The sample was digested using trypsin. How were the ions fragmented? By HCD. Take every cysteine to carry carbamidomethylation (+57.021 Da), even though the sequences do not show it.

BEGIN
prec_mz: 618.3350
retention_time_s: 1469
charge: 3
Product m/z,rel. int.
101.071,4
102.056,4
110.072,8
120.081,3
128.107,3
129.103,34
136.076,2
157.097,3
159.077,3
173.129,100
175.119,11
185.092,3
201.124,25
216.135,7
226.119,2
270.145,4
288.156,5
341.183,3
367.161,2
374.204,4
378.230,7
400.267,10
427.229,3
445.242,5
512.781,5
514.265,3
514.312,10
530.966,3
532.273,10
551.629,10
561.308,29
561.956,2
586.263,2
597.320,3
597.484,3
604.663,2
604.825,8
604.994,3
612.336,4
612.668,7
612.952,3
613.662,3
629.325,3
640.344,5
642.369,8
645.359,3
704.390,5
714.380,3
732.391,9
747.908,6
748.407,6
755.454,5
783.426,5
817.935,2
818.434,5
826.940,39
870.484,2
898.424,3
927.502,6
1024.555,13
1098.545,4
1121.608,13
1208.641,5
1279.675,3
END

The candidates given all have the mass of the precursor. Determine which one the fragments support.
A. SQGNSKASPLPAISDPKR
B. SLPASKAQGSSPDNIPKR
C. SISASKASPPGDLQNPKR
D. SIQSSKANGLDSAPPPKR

Final answer: C, SISASKASPPGDLQNPKR.

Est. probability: 99%
Peaks accounted for: 101.071: imm Q | 157.097: internal SP-CO | 159.077: internal SA | 173.129: a2 | 175.119: y1 | 185.092: internal SP | 201.124: b2 | 216.135: internal SK | 270.145: b3-H2O | 288.156: b3 | 341.183: b4-H2O | 367.161: internal PPGD | 374.204: internal SASK | 378.230: y6++ | 400.267: y3 | 427.229: y7-NH3++ | 512.781: y9++ | 514.312: y4 | 551.629: y16+++ | 561.308: y10++ | 604.825: y11++ | 612.336: p-H2O+++ | 612.668: p-H2O+++ 13C | 640.344: y12++ | 642.369: y5 | 645.359: b7 | 704.390: y13++ | 714.380: b8-H2O | 732.391: b8 | 747.908: y14++ | 748.407: y14++ 13C | 755.454: y6 | 783.426: y15++ | 817.935: y16-H2O++ | 818.434: y16-NH3++ | 826.940: y16++ | 870.484: y7 | 927.502: y8 | 1024.555: y9 | 1098.545: b12 | 1121.608: y10 | 1208.641: y11 | 1279.675: y12